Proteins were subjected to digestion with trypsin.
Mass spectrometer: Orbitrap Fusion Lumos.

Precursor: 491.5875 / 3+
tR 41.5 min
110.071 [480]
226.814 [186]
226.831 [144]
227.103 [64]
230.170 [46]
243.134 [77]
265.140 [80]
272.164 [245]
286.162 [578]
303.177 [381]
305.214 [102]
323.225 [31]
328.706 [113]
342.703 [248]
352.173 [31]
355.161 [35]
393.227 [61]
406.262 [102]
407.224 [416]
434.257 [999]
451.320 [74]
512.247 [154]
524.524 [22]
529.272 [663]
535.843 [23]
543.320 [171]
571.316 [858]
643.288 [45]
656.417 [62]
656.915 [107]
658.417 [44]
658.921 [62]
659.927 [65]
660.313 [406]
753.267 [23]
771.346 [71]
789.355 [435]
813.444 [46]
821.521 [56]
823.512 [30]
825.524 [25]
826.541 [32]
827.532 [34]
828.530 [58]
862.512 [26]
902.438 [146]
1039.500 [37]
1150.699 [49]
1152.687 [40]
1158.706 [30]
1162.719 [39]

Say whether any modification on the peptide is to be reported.
Yes, modified as follows: a TMTpro tag on the N-terminus and deamidation on Q4.

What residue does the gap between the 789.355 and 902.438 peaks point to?
A gap of 113.083 fits leucine or isoleucine (L/I), residue mass 113.084.

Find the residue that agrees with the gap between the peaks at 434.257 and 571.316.
The match is histidine (H): gap 137.059, residue mass 137.059.

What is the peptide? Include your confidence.
[+304.2071]-EHLQ[+0.9840]MPEQR
How sure: 99%

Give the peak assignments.
H immonium 110.071 | internal PE 227.103 | internal LQ[+0.9840] 243.134 | y(4)++ 265.140 | b(2)++ 286.162 | y(2) 303.177 | tag ion 305.214 | b(3)++ 342.703 | internal PEQ 355.161 | a(1) 406.262 | b(4)++ 407.224 | b(1) 434.257 | y(4)-NH3 512.247 | y(4) 529.272 | a(2) 543.320 | b(2) 571.316 | y(5)-NH3 643.288 | y(5) 660.313 | y(6)-H2O 771.346 | y(6) 789.355 | b(4) 813.444 | y(7) 902.438 | y(8) 1039.500

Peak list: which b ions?
b1, b2, b3 and b4.

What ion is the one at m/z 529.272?
m/z: 529.272 | Ion: y(4) | Description: the last 4 residues (PEQR), charge 1+